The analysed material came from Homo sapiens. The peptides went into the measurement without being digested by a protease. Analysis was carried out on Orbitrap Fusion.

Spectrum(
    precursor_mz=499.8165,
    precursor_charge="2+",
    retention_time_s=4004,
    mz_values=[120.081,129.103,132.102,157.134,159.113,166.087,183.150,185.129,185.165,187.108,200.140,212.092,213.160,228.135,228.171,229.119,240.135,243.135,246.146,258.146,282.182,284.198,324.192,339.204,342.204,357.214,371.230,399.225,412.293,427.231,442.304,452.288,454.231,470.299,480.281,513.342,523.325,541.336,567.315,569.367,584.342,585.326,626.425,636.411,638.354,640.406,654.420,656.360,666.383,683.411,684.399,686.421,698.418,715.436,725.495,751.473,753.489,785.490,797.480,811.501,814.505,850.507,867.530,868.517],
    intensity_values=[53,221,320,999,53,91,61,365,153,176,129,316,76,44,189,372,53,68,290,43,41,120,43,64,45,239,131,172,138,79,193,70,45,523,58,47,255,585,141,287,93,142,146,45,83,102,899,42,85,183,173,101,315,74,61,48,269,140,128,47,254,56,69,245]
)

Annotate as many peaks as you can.
132.102,y1 +I
246.146,y2 +N
715.436,y6
814.505,y7 +V
185.129,b2 +AI
284.198,b3 +V
412.293,b4 +K
541.336,b5 +E
654.420,b6 +I
753.489,b7 +V
867.530,b8 +N
228.135,y2-H2O
229.119,y2-NH3
797.480,y7-NH3
523.325,b5-H2O
636.411,b6-H2O
850.507,b8-NH3
157.134,a2
513.342,a5
626.425,a6
725.495,a7
185.165,int IV-CO
213.160,int IV
228.171,int VK
240.135,int KE-H2O
243.135,int EI
258.146,int KE
324.192,int EIV-H2O
339.204,int VKE-H2O
342.204,int EIV
357.214,int VKE
371.230,int KEI
470.299,int IVKE

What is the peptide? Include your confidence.
AIVKEIVNI, probability 0.99

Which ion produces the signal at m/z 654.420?
m/z 654.420, ion b6, the first 6 residues (AIVKEI), charge 1+.

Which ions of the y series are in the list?
y1, y2, y6 and y7.

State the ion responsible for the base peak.
Ion: a2. m/z: 157.134. Corresponds to the first 2 residues (AI), charge 1+, minus CO.

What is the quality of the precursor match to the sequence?
Since the calculated m/z is 499.8159, the error works out to +1.3 ppm.